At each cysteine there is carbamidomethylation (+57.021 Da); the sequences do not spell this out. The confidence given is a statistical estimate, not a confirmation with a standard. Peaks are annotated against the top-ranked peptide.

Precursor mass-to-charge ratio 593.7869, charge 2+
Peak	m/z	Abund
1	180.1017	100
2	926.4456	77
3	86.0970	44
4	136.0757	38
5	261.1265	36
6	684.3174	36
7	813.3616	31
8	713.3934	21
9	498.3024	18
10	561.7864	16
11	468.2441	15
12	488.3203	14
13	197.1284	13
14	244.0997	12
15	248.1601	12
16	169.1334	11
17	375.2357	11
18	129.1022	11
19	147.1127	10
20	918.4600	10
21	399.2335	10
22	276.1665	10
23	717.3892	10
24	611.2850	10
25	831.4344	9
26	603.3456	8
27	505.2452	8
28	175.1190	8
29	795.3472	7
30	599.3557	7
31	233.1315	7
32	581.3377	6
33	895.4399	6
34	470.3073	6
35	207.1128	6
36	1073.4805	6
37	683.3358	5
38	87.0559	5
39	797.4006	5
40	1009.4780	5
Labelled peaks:
  147.1127 y1
  248.1601 y2
  468.2441 y4
  684.3174 y6
  813.3616 y7
  926.4456 y8
  1073.4805 y9
  261.1265 b2
  129.1022 y1-H2O
  795.3472 y7-H2O
  1009.4780 y9-CH4SO
  197.1284 b2-CH4SO
  233.1315 a2
  561.7864 p-CH4SO^2
  86.0970 immonium L/I
  136.0757 immonium Y
Leading candidate: LM[+15.9949]LESEGYTK - 0.99
Molecular formula: C51H83N11O19S | Calculated mass: 1185.5587 Da | Mass error: +0.4 ppm | Matched intensity: 53% | Bond coverage: 7 of 9 | Source protein: CRAL-TRIO domain-containing protein (SMACR_03703, A0A8S9A4I2) | Stretches of unproven order: S5-E6, G7-Y8

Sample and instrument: Origin (species): Sordaria macrospora. Recorded for this sample: strain: R19027 (wild type); genotype: wild type; genome: PRJNA391581; material: mycelium; time: 7 days; medium: BMM liquid medium; method: trypsin digestion, pH 8. The peptides result from digestion with trypsin.